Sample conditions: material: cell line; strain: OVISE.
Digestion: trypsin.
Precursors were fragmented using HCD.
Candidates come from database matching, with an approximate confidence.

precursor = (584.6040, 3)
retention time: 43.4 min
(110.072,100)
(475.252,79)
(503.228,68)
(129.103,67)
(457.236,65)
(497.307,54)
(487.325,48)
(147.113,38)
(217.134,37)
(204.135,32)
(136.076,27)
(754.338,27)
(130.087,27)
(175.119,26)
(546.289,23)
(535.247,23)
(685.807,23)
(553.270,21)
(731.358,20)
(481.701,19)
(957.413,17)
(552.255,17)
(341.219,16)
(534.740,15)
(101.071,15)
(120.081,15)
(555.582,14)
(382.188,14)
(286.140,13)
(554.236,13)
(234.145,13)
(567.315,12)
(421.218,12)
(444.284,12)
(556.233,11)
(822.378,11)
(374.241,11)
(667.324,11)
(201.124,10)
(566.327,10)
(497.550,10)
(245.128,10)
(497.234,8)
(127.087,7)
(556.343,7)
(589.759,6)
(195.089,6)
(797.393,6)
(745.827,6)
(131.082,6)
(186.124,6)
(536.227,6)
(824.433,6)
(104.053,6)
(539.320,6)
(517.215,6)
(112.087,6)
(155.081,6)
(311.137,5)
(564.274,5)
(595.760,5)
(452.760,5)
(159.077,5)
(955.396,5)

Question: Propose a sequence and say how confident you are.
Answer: PFHGDIQC[Carbamidomethyl]GGHAPGSSK
How sure: 99%

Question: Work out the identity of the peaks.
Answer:
| m/z | ion |
|---|---|
| 101.07 | immonium Q |
| 110.07 | immonium H |
| 120.08 | immonium F |
| 127.09 | int PG-CO |
| 129.10 | y1-H2O |
| 130.09 | y1-NH3 |
| 147.11 | y1 |
| 155.08 | int PG |
| 195.09 | int HG |
| 217.13 | a2 |
| 234.15 | y2 |
| 245.13 | b2 |
| 286.14 | int GDI |
| 382.19 | b3 |
| 457.24 | y5-H2O |
| 475.25 | y5 |
| 503.23 | y15^3 |
| 536.23 | b5-H2O |
| 546.29 | y6 |
| 552.26 | y16^3 |
| 554.24 | b5 |
| 667.32 | b6 |
| 685.81 | y14^2 |
| 745.83 | y15-NH3^2 |
| 754.34 | y15^2 |
| 797.39 | y9 |
| 957.41 | y10 |